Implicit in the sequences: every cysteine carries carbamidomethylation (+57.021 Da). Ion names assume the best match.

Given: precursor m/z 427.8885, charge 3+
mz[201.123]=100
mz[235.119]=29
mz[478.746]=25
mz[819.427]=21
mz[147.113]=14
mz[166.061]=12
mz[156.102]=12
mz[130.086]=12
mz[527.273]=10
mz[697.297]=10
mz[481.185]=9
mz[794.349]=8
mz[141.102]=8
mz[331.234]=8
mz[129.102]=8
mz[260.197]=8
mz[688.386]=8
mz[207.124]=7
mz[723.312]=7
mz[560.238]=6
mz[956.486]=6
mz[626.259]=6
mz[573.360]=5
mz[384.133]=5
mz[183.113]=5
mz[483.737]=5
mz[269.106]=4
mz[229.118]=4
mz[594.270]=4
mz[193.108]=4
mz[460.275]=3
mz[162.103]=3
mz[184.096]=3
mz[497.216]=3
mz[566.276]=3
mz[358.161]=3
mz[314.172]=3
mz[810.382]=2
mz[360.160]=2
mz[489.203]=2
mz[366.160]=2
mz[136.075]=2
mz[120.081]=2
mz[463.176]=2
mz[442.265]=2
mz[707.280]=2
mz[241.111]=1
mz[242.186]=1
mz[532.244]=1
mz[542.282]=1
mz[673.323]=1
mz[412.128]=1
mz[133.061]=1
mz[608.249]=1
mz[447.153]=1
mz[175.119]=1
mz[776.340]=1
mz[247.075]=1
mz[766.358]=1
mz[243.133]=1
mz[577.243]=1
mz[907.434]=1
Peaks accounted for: 147.113: y1 +K; 260.197: y2 +L; 331.234: y3 +A; 460.275: y4 +E; 573.360: y5 +I; 688.386: y6 +D; 819.427: y7 +M; 956.486: y8 +H; 478.746: y8(2+); 527.273: y9(2+) +P; 229.118: b2 +DI; 594.270: b5 +PHM; 129.102: y1-18; 130.086: y1-17; 242.186: y2-18; 442.265: y4-18; 201.123: a2; 566.276: a5; 207.124: PH-28 internal; 235.119: PH internal; 241.111: HM-28 internal; 243.133: IE internal; 247.075: MD internal; 269.106: HM internal; 314.172: IEA internal; 358.161: DIE internal; 360.160: MDI internal; 366.160: PHM internal; 384.133: HMD internal; 481.185: PHMD internal; 489.203: MDIE internal; 497.216: HMDI internal; 723.312: PHMDIE internal
Potential peptides:
1) DIPHMDIEALK (prob. 0.99)
PTMs: none
Formula: C56H92N14O18S
Theoretical neutral mass: 1280.6435 Da
Backbone bonds with an ion: 9 of 10
Measured neutral mass: 1280.644 Da

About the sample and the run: Taxonomy: Homo sapiens. Fragmentation = HCD.